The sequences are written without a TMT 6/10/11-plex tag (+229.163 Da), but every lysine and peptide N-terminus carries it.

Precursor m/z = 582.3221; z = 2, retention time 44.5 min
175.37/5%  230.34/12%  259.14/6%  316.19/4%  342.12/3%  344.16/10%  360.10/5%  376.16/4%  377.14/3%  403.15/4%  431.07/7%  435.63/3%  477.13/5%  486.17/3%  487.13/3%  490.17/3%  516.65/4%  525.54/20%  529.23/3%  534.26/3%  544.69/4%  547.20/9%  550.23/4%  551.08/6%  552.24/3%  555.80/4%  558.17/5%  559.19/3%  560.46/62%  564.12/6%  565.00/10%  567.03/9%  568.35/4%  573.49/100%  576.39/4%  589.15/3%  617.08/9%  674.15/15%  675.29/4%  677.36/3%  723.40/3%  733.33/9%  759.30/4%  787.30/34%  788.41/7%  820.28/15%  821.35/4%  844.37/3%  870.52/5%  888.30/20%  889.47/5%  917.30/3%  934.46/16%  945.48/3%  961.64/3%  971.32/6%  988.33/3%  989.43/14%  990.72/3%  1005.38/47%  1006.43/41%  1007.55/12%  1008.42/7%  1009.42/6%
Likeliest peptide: NSWGLTTR (confident)
PTMs: only the fixed ones; Elemental formula: C48[13C]4H83N14[15N]O15; Calculated monoisotopic mass: 1162.6298 Da; Mass error: -0.1 ppm; Matched intensity: 45%; From protein: Bifunctional glutamate/proline--tRNA ligase (EPRS1, P07814); Residues: 1271-1278; Taxon: Homo sapiens; Precursor neutral mass: 1162.630 Da; Cleavage: one end was not made by the enzyme
Fragment ions: 573.49 prec-H2O++ | 787.30 b5 | 888.30 b6 | 820.28 y7 | 674.15 b4 | 989.43 b7 | 344.16 b1 | 733.33 y6 | 617.08 b3 | 547.20 y5 | 431.07 b2 | 788.41 b5 M+1 | 971.32 b7-H2O | 360.10 y3-NH3 | 889.47 b6 M+1 | 675.29 b4 M+1 | 759.30 a5 | 403.15 a2 | 821.35 y7 M+1 | 377.14 y3 | 529.23 y5-H2O | 589.15 a3 | 490.17 y4

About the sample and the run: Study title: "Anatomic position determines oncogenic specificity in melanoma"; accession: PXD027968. The sample comes from Homo sapiens. Sample conditions: strain: WM3918; material: melanoma cells; genotype: CRKL overexpression; extract: anti-V5 immunoprecipitation; multiplexed groups: V5-tagged CRKL bait (6 replicates) and untagged CRKL control (5 replicates). Enzyme: trypsin. Instrument used: Orbitrap Fusion Lumos. Fragmentation used: CID. Expect fragment mass errors of up to 0.5 m/z.